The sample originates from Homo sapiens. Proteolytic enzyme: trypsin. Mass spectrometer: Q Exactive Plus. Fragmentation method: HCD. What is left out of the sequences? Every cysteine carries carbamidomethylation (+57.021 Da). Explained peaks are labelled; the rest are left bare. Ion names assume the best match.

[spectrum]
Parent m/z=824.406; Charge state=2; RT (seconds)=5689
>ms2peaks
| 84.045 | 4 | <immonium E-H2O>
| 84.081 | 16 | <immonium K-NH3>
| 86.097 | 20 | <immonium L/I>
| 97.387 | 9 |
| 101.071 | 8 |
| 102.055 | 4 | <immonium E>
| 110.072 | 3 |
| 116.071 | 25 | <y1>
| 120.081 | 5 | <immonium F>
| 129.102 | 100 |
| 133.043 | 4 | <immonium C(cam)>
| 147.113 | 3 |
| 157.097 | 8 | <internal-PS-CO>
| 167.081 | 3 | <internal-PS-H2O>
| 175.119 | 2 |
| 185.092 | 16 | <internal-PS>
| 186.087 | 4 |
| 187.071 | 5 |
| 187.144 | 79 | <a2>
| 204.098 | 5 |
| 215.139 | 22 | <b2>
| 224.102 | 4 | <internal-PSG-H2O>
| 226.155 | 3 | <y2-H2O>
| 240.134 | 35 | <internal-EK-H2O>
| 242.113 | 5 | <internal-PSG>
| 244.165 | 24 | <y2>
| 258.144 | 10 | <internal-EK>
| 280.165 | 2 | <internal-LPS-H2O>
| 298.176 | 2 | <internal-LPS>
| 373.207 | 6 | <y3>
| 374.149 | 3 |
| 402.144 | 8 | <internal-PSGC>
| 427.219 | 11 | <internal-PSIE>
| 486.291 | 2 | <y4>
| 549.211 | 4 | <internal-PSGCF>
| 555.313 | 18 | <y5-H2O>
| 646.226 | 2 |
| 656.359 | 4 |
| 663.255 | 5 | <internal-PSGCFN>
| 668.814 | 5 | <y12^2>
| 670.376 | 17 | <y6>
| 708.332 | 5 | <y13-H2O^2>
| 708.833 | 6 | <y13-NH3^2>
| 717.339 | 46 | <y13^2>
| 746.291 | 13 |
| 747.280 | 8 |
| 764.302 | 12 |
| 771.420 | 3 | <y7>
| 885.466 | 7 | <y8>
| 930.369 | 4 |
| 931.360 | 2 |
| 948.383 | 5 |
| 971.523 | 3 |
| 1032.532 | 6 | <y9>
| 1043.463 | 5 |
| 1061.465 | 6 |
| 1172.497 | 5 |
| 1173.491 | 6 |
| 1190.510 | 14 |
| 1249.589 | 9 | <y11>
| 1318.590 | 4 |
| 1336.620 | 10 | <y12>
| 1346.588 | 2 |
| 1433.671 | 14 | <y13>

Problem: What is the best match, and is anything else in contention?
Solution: TLPSGCFNTPSIEKP
ID confidence: 0.99

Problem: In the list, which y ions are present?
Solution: y1, y2, y3, y4, y6, y7, y8, y9, y11, y12 and y13.

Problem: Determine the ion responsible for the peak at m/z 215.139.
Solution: The peak at m/z 215.139 comes from b2, that is, the first 2 residues (TL), charge 1+.

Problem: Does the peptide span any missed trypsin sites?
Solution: Missed sites: 0.